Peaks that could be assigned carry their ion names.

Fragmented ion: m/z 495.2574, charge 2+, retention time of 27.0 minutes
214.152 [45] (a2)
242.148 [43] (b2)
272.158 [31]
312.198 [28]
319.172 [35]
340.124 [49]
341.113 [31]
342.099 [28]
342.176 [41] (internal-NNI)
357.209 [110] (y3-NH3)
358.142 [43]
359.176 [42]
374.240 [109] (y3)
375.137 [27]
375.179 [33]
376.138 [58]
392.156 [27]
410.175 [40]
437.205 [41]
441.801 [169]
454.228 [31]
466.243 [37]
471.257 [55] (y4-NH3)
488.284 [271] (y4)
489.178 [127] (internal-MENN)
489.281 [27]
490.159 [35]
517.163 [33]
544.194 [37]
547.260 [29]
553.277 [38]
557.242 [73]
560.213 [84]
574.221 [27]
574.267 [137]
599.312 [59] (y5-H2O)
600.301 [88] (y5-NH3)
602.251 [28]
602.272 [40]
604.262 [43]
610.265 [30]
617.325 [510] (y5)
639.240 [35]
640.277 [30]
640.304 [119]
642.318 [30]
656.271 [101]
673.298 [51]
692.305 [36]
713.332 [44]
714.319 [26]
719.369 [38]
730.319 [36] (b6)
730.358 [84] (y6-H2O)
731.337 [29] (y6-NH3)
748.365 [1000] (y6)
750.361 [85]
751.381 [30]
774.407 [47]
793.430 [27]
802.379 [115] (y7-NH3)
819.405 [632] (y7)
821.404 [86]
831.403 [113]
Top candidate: (+57.02)-LAMENNIK
Estimated probability: 0.85
Chemical formula: C41H72N12O14S
Intensity explained: 59%
Backbone bonds with an ion: 6 of 7
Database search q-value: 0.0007
Species: Homo sapiens
Observed mass: 988.500 Da
Order not fixed by the main ion series: I7-K8

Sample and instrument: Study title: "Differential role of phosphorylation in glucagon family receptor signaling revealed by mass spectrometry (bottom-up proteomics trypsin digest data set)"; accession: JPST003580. Sample organism: Homo sapiens. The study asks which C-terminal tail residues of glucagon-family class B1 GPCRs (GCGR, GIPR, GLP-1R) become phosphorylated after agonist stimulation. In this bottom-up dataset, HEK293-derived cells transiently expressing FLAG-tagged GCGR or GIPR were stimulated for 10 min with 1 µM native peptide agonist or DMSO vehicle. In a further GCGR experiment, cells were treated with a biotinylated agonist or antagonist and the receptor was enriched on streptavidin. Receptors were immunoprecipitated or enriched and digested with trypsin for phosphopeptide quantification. Sample details: strain: FreeStyle 293-F; material: cells; treatment: biotinylated GCGR agonist; dose: 1 µM; time: 10 min. Digestion was done with trypsin.